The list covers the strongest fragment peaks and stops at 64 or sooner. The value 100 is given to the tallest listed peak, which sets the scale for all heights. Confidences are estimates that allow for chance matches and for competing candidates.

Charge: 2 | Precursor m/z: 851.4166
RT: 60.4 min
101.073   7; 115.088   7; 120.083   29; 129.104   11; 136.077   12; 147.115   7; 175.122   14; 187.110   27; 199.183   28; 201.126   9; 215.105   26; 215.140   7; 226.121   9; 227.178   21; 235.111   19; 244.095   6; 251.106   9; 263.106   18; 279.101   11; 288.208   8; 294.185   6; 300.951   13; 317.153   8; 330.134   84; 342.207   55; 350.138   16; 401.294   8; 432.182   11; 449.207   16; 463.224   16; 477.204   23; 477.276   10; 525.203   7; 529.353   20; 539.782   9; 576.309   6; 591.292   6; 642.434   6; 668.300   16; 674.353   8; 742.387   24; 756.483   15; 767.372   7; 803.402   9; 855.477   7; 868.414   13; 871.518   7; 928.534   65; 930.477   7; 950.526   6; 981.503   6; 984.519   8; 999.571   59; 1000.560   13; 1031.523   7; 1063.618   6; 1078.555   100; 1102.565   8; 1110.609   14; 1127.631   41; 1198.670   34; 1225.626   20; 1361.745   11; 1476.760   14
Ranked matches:
1. DVDFFPLTVNYDEK, probability 99%
PTMs: none; Chemical formula: C79H112N16O26; Error: +14.8 ppm; Bond coverage: 9 of 13; Order not fixed by the main ion series: D1-V2, N10-E13
Fragment ions: 120.083 (imm. F), 129.104 (y1-18), 136.077 (imm. Y), 147.115 (y1), 187.110 (a2), 215.105 (b2), 330.134 (b3), 449.207 (a4), 477.204 (b4), 539.782 (y9^2), 668.300 (y5), 767.372 (y6), 868.414 (y7), 981.503 (y8), 1078.555 (y9), 1225.626 (y10)
Probably mixed in: LLDYAQAGDNIGALLR (2+), giving 175.122 (y1), 227.178 (b2), 288.208 (y2), 342.207 (b3), 401.294 (y3), 529.353 (y5), 576.309 (b5), 642.434 (y6), 756.483 (y7), 928.534 (y9), 999.571 (y10), 1127.631 (y11), 1198.670 (y12), 1476.760 (y14)

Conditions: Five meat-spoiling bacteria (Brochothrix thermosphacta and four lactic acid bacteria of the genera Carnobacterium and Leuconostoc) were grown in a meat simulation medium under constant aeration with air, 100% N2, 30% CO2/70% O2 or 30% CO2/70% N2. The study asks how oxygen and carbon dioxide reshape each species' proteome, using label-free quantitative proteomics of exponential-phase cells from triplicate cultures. The sample: material: bacterial cells; medium: meat simulation medium; time: exponential growth phase. The proteins were cleaved with trypsin. Mass spectrometer Q Exactive HF-X, fragmentation HCD.